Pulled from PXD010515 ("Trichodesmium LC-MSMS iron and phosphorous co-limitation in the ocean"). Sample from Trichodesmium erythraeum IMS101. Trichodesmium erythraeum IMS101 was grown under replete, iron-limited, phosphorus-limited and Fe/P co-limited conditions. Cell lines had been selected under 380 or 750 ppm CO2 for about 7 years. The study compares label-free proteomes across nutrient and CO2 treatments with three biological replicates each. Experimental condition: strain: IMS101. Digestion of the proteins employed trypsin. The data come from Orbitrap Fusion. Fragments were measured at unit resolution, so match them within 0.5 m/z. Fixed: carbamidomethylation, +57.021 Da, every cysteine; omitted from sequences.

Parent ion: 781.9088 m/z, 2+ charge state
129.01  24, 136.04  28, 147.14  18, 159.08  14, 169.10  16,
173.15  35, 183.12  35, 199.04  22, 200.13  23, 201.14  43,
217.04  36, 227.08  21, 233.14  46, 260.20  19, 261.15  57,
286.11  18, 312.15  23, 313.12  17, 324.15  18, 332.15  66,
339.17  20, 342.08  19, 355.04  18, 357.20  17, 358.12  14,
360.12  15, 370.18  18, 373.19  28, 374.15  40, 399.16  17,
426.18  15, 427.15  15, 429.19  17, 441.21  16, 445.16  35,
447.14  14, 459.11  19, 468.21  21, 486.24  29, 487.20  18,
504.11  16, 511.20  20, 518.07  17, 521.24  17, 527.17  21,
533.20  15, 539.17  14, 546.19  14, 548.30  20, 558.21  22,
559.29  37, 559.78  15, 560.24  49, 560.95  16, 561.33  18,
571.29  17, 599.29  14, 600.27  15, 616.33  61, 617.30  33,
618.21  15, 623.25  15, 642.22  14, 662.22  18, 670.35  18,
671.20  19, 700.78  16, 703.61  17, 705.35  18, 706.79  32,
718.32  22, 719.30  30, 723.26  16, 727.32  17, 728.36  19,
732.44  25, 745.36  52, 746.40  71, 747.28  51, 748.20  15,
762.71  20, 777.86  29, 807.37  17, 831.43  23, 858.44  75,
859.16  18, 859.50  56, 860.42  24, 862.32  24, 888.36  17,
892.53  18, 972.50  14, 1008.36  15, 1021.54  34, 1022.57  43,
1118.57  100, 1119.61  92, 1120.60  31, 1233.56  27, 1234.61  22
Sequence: LSEDPYIEGWLLK (0.99)
Mods: none
Elemental formula: C74H111N15O22
Error: +0.2 ppm
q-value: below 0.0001
Protein match: Glycine cleavage system H protein (gcvH, Q10UY0)
Taxon: Trichodesmium erythraeum
Precursor neutral mass: 1561.803 Da
Explained peaks:
147.14	y1
260.20	y2
373.19	y3
559.29	y4
616.33	y5
745.36	y6
858.44	y7
1021.54	y8
511.20	y8++
1118.57	y9
560.24	y9++
1233.56	y10
201.14	b2
445.16	b4
705.35	b6
129.01	y1-H2O
599.29	y5-NH3
728.36	y6-NH3
183.12	b2-H2O
312.15	b3-H2O
427.15	b4-H2O
173.15	a2
136.04	imm Y
159.08	imm W
1234.61	y10 isotope